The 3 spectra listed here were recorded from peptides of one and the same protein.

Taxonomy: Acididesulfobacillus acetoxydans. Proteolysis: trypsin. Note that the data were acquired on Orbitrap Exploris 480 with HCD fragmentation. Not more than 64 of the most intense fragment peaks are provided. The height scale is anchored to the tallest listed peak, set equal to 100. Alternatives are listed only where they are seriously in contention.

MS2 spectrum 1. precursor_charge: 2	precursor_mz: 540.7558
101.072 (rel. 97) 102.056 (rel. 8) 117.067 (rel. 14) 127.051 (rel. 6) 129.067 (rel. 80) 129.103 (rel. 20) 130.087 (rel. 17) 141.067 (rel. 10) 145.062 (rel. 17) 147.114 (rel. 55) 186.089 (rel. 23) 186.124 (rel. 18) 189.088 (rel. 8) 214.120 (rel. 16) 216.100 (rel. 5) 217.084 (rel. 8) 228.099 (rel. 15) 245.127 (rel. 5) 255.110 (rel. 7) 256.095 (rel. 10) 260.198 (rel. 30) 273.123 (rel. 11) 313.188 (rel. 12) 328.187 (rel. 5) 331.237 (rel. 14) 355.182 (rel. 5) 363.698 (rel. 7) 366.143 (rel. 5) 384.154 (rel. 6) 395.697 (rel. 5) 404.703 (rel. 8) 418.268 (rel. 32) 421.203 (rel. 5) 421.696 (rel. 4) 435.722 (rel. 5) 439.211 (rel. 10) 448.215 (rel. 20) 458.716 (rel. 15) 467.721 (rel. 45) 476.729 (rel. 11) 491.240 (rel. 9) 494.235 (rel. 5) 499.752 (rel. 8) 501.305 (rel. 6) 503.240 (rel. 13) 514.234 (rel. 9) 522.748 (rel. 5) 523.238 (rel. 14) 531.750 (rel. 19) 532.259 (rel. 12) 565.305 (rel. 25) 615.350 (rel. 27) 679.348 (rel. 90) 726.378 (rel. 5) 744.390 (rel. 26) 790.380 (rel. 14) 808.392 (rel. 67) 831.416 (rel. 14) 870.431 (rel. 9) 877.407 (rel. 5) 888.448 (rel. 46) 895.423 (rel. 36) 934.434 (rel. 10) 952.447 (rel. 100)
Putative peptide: GAGSENM[Oxidation]SALK
Confidence: 99%
Peak identities: 101.072 a2+; 102.056 imm(E); 117.067 internal GS-CO; 127.051 internal GS-H2O; 129.067 b2+; 129.103 y1-H2O+; 130.087 y1-NH3+; 145.062 internal GS; 147.114 y1+; 186.089 b3+; 189.088 internal SE-CO; 216.100 internal AGS; 217.084 internal SE; 245.127 a4+; 255.110 b4-H2O+; 260.198 y2+; 273.123 b4+; 331.237 y3+; 384.154 b5-H2O+; 395.697 y7-H2O++; 404.703 y7++; 418.268 y4+; 439.211 y8-H2O++; 448.215 y8++; 467.721 y9-H2O++; 476.729 y9++; 501.305 y5-CH4SO+; 503.240 y10-H2O++; 531.750 p-H2O++; 565.305 y5+; 615.350 y6-CH4SO+; 679.348 y6+; 744.390 y7-CH4SO+; 790.380 y7-H2O+; 808.392 y7+; 877.407 y8-H2O+; 888.448 y9-CH4SO+; 895.423 y8+; 934.434 y9-H2O+; 952.447 y9+

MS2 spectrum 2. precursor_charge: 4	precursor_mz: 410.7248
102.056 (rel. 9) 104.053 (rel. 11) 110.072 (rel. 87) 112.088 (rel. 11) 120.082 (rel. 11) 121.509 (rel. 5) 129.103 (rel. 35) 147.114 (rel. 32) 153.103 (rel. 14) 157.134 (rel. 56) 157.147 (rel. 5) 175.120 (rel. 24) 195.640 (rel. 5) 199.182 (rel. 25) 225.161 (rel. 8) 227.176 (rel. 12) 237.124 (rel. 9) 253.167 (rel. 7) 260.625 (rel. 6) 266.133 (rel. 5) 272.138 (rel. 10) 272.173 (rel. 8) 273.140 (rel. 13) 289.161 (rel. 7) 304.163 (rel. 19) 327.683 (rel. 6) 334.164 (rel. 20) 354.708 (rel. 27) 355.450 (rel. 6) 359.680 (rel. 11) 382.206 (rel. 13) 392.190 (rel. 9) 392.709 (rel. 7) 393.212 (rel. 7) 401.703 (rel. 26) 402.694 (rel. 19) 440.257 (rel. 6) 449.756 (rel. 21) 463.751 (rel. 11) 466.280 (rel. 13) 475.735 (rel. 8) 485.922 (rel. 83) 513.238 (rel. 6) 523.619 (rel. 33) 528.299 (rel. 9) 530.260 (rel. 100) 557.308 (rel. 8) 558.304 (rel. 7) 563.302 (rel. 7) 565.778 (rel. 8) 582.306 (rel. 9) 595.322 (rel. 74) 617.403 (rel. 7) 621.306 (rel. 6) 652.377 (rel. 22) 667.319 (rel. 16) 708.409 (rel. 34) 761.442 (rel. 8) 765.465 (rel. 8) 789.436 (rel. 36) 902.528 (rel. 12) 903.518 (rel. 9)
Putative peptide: ALLRPVGEHHPEER
Confidence: 99%
Peak identities: 102.056 imm(E); 110.072 imm(H); 112.088 imm(R-NH3); 157.134 a2+; 175.120 y1+; 199.182 internal LL-CO; 227.176 internal LL; 304.163 y2+; 334.164 y5++; 402.694 y6++; 485.922 y12+++; 513.238 y4-NH3+; 523.619 y13+++; 530.260 y4+; 667.319 y5+

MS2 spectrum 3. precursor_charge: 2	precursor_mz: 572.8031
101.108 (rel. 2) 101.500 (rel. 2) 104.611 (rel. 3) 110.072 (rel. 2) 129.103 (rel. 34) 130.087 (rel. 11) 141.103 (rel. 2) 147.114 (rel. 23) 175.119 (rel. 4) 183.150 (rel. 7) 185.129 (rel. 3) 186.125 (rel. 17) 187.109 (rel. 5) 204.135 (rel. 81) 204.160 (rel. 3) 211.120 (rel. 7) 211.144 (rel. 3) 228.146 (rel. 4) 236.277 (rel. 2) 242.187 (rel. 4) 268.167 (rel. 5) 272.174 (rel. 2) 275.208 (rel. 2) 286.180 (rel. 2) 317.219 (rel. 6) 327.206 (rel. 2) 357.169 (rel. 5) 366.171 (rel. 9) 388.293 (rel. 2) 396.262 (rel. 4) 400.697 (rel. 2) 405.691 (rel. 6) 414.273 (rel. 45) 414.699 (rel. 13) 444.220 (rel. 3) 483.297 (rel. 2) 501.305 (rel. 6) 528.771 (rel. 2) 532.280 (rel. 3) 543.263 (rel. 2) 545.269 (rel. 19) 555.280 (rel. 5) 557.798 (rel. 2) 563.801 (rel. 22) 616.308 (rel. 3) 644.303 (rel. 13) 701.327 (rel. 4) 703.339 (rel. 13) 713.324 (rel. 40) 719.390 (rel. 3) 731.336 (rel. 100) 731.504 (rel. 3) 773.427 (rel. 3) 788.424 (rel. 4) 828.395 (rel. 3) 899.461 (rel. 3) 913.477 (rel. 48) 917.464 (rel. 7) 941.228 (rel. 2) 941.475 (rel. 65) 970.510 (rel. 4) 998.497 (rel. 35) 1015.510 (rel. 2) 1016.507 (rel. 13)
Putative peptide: ARESEASPLGK
Confidence: 99%
Peak identities: 101.108 imm(K); 129.103 y1-H2O+; 130.087 y1-NH3+; 147.114 y1+; 183.150 internal PL-CO; 186.125 y2-H2O+; 187.109 y2-NH3+; 204.135 y2+; 211.120 b2-NH3+; 211.144 internal PL; 228.146 b2+; 268.167 internal PLG; 317.219 y3+; 357.169 b7-H2O++; 366.171 b7++; 396.262 y4-H2O+; 405.691 b8-H2O++; 414.273 y4+; 414.699 b8++; 444.220 b4+; 483.297 y5-H2O+; 501.305 y5+; 528.771 y10-NH3++; 563.801 p-H2O++; 616.308 a6+; 644.303 b6+; 703.339 a7+; 713.324 b7-H2O+; 731.336 b7+; 788.424 y8+; 828.395 b8+; 899.461 y9-H2O+; 913.477 a9+; 917.464 y9+; 941.475 b9+; 998.497 b10+

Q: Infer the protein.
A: Fumarate hydratase (DEACI_0125, A0A8S0W653).

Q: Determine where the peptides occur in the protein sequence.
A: ARESEASPLGK (35-45), GAGSENMSALK (146-156), ALLRPVGEHHPEER (206-219).

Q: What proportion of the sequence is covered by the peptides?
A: Residues covered: 36; residues in the protein: 285; coverage: 13%.